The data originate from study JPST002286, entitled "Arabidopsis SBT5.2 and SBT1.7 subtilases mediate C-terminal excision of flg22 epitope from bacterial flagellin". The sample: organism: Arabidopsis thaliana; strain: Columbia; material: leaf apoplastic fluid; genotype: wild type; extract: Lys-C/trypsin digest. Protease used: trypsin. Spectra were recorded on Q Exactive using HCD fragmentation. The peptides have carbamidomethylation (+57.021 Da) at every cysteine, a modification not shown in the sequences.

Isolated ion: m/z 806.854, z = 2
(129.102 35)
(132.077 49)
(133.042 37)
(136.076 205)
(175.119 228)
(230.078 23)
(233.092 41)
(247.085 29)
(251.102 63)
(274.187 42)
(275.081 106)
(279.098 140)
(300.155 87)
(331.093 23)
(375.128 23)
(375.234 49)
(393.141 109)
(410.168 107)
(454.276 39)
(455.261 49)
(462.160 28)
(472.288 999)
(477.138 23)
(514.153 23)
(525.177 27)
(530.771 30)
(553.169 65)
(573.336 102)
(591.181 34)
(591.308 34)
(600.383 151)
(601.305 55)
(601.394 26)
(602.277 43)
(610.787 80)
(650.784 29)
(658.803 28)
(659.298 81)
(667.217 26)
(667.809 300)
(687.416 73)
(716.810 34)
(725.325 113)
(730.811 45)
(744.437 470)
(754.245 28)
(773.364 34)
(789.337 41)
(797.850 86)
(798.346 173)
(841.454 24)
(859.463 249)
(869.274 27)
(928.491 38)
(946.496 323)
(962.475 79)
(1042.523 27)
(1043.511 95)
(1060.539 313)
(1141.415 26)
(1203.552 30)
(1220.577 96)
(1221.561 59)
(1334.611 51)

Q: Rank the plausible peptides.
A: YDNCNSDGSKPTVR
Estimated probability: 0.99
Other contenders: nothing close

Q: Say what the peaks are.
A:
y1: 175.12
y2: 274.19
y3: 375.23
y4: 472.29
y5: 600.38
y6: 687.42
y7: 744.44
y8: 859.46
y9: 946.50
y10: 1060.54
y10++: 530.77
y11: 1220.58
y11++: 610.79
y12: 1334.61
y12++: 667.81
y13++: 725.33
b2: 279.10
b3: 393.14
b4: 553.17
b5: 667.22
b6: 754.25
b7: 869.27
b10: 1141.42
y4-H2O: 454.28
y4-NH3: 455.26
y8-H2O: 841.45
y9-H2O: 928.49
y10-H2O: 1042.52
y10-NH3: 1043.51
y11-NH3: 1203.55
y11-NH3++: 602.28
y12-H2O++: 658.80
y12-NH3++: 659.30
y13-NH3++: 716.81
b3-H2O: 375.13
a2: 251.10
a4: 525.18
precursor-H2O++: 797.85
precursor-NH3++: 798.35
internal-DN: 230.08
internal-NC-CO: 247.09
internal-NC: 275.08
internal-CNSD: 477.14
immonium C(cam): 133.04
immonium Y: 136.08

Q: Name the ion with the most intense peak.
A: The peak at m/z 472.288 belongs to y4, i.e. the last 4 residues (PTVR), charge 1+.

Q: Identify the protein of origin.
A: Alpha-galactosidase 1 (AGAL1, Q9FT97, Arabidopsis thaliana), residues 174 to 187 (other genes whose proteins hold it: 1).

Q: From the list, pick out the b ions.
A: b2, b3, b4, b5, b6, b7 and b10.